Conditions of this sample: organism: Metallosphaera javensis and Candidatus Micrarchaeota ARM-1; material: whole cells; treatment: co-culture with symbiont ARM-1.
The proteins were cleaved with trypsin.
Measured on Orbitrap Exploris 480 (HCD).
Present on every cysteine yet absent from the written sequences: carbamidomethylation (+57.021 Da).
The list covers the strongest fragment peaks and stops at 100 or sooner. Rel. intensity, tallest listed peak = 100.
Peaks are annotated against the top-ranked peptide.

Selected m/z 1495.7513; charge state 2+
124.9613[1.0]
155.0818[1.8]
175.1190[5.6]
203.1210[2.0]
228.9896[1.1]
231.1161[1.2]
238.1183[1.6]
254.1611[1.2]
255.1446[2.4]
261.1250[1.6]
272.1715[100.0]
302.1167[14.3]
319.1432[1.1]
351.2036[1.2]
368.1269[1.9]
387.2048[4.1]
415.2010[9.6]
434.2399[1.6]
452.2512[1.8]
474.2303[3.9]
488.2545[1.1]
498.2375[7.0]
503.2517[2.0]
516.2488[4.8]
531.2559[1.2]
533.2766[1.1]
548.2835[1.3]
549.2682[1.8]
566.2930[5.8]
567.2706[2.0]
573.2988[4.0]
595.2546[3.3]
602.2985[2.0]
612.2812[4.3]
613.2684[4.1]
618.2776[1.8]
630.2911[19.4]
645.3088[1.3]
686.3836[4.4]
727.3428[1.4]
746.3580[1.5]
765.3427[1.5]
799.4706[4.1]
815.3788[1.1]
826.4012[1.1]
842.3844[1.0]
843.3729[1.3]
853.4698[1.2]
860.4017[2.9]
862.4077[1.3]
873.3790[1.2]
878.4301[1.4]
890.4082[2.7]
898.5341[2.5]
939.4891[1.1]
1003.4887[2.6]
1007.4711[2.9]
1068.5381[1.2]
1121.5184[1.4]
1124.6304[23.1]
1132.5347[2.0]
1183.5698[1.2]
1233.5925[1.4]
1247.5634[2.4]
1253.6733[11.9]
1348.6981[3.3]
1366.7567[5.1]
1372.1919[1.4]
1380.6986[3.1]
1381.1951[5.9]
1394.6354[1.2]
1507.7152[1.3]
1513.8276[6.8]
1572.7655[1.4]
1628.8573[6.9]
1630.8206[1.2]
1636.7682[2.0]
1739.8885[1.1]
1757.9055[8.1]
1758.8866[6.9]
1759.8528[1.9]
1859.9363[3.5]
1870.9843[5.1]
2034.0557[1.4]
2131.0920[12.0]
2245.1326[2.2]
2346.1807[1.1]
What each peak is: 175.1190: y1 +R, 272.1715: y2 +P, 474.2303: y4 +SD, 573.2988: y5 +V, 686.3836: y6 +L, 799.4706: y7 +L, 898.5341: y8 +V, 1124.6304: y10 +PE, 1253.6733: y11 +E, 1366.7567: y12 +I, 1513.8276: y13 +F, 1628.8573: y14 +D, 1757.9055: y15 +E, 1870.9843: y16 +L, 2034.0557: y17 +Y, 2131.0920: y18 +P, 2245.1326: y19 +N, 2346.1807: y20 +T, 1380.6986: y24++, 231.1161: b2 +MV, 645.3088: b6, 746.3580: b7 +T, 860.4017: b8 +N, 1233.5925: b11 +PYL, 254.1611: y2-H2O, 255.1446: y2-NH3, 1739.8885: y15-H2O, 1348.6981: y24-CH4SO++, 1372.1919: y24-NH3++, 842.3844: b8-H2O, 843.3729: b8-NH3, 203.1210: a2, 155.0818: int PG, 261.1250: int M(ox)L, 302.1167: int PGM(ox), 415.2010: int PGM(ox)L, 503.2517: int PYLE, 516.2488: int PGM(ox)LT, 618.2776: int PYLED, 630.2911: int PGM(ox)LTN, 765.3427: int PYLEDF, 1381.1951: y24++ M+1
Suggested sequence: MVPGM(ox)LTNPYLEDFIEPEVLLVSDPR
Assignment confidence: 0.98
Formula: C135H212N30O42S2; Monoisotopic mass: 2989.4817 Da; Bonds covered: 19 of 25; Precursor neutral mass: 2989.488 Da